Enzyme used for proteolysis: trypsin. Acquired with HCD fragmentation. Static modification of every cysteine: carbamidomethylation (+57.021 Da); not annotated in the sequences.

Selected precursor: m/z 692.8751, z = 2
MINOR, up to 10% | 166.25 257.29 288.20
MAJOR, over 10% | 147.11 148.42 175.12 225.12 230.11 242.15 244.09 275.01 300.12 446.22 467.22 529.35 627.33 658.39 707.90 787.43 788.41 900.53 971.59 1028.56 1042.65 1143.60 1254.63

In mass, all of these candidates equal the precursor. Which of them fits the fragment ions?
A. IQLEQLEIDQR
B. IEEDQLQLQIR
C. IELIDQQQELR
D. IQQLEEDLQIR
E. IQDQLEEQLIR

E, IQDQLEEQLIR.

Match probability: 0.99
Peak identities:
mz,ion
1143.60,y9
900.53,y7
787.43,y6
242.15,b2
1028.56,y8
244.09,int(QD)
175.12,y1
658.39,y5
627.33,y10-H2O++
225.12,b2-NH3
1254.63,y10-NH3
529.35,y4
467.22,b4-H2O
288.20,y2